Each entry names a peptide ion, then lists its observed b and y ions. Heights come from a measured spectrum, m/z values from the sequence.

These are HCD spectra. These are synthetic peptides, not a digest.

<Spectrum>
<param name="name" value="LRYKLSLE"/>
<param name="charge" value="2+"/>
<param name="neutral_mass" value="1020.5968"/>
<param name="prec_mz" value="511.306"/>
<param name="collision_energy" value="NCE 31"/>
<mzs>674.435 761.467 437.779 561.351 148.060 261.145 381.237 270.192 337.721 874.551 348.177 752.419 433.256</mzs>
<intensities>100 96 82 81 77 77 52 31 29 25 17 16 12</intensities>
<annotation>"b_5" "b_6" "b_7²⁺" "b_4" "y_1" "y_2" "b_6²⁺" "b_2" "b_5²⁺" "b_7" "y_3" "y_6" "b_3"</annotation>
</Spectrum>

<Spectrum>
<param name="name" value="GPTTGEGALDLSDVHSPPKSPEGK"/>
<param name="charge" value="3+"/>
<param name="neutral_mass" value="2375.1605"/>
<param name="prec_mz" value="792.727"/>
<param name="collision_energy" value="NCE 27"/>
<mzs>917.471 1010.503 1061.027 839.462 853.441 981.992 256.129 1111.550 926.494 155.081 796.899 888.960 581.814 769.360 357.177 430.230 543.241 739.386 204.134 532.280 517.262 682.844 725.844 784.384 1063.553 414.198 600.262 639.328 671.299 899.411 973.976 1087.024 1162.621 1214.554 420.235</mzs>
<intensities>100 100 71 51 40 37 34 34 29 26 26 26 23 17 14 14 14 14 11 11 9 9 9 9 9 6 6 6 6 6 6 6 6 6 3</intensities>
<annotation>"y_18²⁺" "y_20²⁺" "y_21²⁺" "y_8" "y_16²⁺" "y_19²⁺" "b_3" "y_22²⁺" "y_9" "b_2" "y_15²⁺" "y_17²⁺" "y_11²⁺" "b_16²⁺" "b_4" "y_4" "b_6" "y_14²⁺" "y_2" "y_10²⁺" "y_5" "y_13²⁺" "b_15²⁺" "b_9" "y_10" "b_5" "b_7" "y_12²⁺" "b_8" "b_10" "b_20²⁺" "b_22²⁺" "y_11" "b_13" "y_8²⁺"</annotation>
</Spectrum>

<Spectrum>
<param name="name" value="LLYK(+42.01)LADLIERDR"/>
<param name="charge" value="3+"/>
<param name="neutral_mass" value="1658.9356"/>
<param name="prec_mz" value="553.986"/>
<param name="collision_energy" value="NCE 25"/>
<mzs>717.391 635.859 550.807 773.933 227.175 494.265 401.233 560.344 175.119 458.746 801.458</mzs>
<intensities>100 20 15 15 11 6 2 2 1 1 1</intensities>
<annotation>"y_11²⁺" "y_10²⁺" "y_9²⁺" "y_12²⁺" "b_2" "y_8²⁺" "y_6²⁺" "b_4" "y_1" "y_7²⁺" "y_6"</annotation>
</Spectrum>

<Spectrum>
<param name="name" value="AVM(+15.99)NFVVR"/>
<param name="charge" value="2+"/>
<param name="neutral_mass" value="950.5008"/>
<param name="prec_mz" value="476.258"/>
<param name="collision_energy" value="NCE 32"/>
<mzs>634.367 781.403 171.113 373.256 520.324 175.119 274.187 391.205 318.148 440.739 579.260</mzs>
<intensities>100 78 49 47 39 32 29 14 12 7 3</intensities>
<annotation>"y_5" "y_6" "b_2" "y_3" "y_4" "y_1" "y_2" "y_6²⁺" "b_3" "y_7²⁺" "b_5"</annotation>
</Spectrum>

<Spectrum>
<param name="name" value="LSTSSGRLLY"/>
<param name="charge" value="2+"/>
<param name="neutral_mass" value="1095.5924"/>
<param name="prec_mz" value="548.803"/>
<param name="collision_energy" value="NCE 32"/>
<mzs>896.484 795.436 983.516 708.404 182.081 201.123 621.372 802.442 915.526 689.358 295.165 564.350 345.182 398.222</mzs>
<intensities>100 84 70 63 29 28 25 19 12 10 4 3 2 1</intensities>
<annotation>"y_8" "y_7" "y_9" "y_6" "y_1" "b_2" "y_5" "b_8" "b_9" "b_7" "y_2" "y_4" "b_7²⁺" "y_7²⁺"</annotation>
</Spectrum>

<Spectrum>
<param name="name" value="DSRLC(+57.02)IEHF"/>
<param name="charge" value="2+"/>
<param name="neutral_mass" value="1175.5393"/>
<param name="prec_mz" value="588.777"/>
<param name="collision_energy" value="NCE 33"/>
<mzs>874.409 303.145 506.237 166.086 531.263 745.366 632.282 432.188 316.645 359.167 472.251 1011.468 203.066 373.187 545.272 705.302 818.387 437.708</mzs>
<intensities>100 83 54 45 44 20 18 10 8 7 6 4 3 3 3 3 3 2</intensities>
<annotation>"b_7" "y_2" "b_8²⁺" "y_1" "y_8²⁺" "b_6" "b_5" "y_3" "b_5²⁺" "b_3" "b_4" "b_8" "b_2" "b_6²⁺" "y_4" "y_5" "y_6" "b_7²⁺"</annotation>
</Spectrum>

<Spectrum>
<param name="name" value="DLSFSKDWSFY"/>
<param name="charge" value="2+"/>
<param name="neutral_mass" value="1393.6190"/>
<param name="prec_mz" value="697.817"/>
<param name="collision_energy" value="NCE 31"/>
<mzs>182.081 229.118 329.150 316.150 932.415 1166.515 1066.484 1079.483 793.373 845.383 979.452 550.251 1213.552 416.182 463.219 602.261 678.346 533.746</mzs>
<intensities>100 69 57 28 21 21 19 12 10 9 7 5 4 3 3 2 2 1</intensities>
<annotation>"y_1" "b_2" "y_2" "b_3" "y_7" "y_9" "b_9" "y_8" "b_7" "y_6" "b_8" "b_5" "b_10" "y_3" "b_4" "y_4" "b_6" "b_9²⁺"</annotation>
</Spectrum>

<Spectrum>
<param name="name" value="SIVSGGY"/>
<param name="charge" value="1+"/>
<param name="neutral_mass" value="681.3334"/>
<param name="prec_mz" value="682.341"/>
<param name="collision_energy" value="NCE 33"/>
<mzs>201.123 239.103 182.081 383.156 296.124 300.192 482.225 387.224 501.267</mzs>
<intensities>100 65 42 39 32 31 16 7 5</intensities>
<annotation>"b_2" "y_2" "y_1" "y_4" "y_3" "b_3" "y_5" "b_4" "b_6"</annotation>
</Spectrum>

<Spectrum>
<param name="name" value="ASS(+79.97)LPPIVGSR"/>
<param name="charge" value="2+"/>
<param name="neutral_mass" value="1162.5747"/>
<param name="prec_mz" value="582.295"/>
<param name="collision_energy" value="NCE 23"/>
<mzs>725.430 363.219 902.438 628.378 319.172 418.241 326.075 838.515 159.076 175.119 439.159 546.776 746.348 845.417 1005.513</mzs>
<intensities>100 48 19 11 9 8 5 4 2 2 2 2 2 1 1</intensities>
<annotation>"y_7" "y_7²⁺" "b_9" "y_6" "y_3" "y_4" "b_3" "y_8" "b_2" "y_1" "b_4" "y_10²⁺" "b_7" "b_8" "y_9"</annotation>
</Spectrum>

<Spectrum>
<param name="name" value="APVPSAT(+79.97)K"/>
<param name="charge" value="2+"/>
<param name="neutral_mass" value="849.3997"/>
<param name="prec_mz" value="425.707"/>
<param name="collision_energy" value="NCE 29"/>
<mzs>169.097 583.249 268.166 682.317 147.113 292.128 390.189 486.196 779.370</mzs>
<intensities>100 73 27 15 10 6 4 4 4</intensities>
<annotation>"b_2" "y_5" "b_3" "y_6" "y_1" "y_5²⁺" "y_7²⁺" "y_4" "y_7"</annotation>
</Spectrum>

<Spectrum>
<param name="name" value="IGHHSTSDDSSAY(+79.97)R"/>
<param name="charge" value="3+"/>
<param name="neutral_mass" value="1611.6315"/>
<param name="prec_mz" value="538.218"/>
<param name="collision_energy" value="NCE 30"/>
<mzs>576.218 489.186 663.250 475.702 778.277 418.149 519.218 418.188 950.396 750.281 288.613 893.304 835.369 445.231 980.336 175.119 332.129 633.310 653.241 317.159 360.675 171.113 245.096 1037.428 720.342 721.770 1168.415 562.734 1081.383</mzs>
<intensities>100 70 61 50 31 24 18 17 16 15 13 13 10 9 9 7 6 6 6 5 5 4 4 4 3 3 3 2 2</intensities>
<annotation>"y_4" "y_3" "y_5" "b_9²⁺" "y_6" "y_2" "b_10²⁺" "b_8²⁺" "b_9" "y_13²⁺" "y_4²⁺" "y_7" "b_8" "b_4" "y_8" "y_1" "y_5²⁺" "b_6" "y_11²⁺" "b_6²⁺" "b_7²⁺" "b_2" "y_3²⁺" "b_10" "b_7" "y_12²⁺" "y_10" "b_11²⁺" "y_9"</annotation>
</Spectrum>